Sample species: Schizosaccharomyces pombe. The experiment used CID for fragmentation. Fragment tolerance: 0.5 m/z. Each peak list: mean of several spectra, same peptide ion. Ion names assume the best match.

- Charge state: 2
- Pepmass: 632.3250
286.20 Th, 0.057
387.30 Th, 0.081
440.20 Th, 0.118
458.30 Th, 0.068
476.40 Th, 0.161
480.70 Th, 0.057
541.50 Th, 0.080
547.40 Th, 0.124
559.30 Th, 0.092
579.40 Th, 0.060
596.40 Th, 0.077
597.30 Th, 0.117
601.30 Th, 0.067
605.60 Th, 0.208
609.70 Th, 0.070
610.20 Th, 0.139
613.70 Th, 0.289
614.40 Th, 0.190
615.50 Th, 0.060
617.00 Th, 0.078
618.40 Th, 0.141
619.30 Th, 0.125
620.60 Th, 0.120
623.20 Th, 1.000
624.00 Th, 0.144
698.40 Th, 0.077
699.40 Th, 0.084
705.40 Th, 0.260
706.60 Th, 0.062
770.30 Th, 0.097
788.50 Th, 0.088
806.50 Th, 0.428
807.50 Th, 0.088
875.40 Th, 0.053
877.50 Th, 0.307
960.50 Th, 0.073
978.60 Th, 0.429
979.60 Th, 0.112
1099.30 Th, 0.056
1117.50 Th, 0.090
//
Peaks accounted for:
p-H2O^2: 623.20
y10: 978.60
y8: 806.50
y9: 877.50
y7: 705.40
y4: 476.40
y6: 618.40
y5: 547.40
b5-H2O: 440.20
y10 13C: 979.60
b6: 559.30
b12: 1117.50
b9 or y8-H2O: 788.50
y8 13C: 807.50
b8-H2O: 699.40
b4: 387.30
y10-H2O: 960.50
y6-NH3: 601.30
y7 13C: 706.60
b3: 286.20
b10: 875.40
Shortlist:
1) DGLTATSAASELK, secure
Calculated mass: 1262.6354 Da; Cleavages seen: 9 of 12; Protein's organism: Schizosaccharomyces pombe; Order not shown by the fragments: D1-L3, E11-L12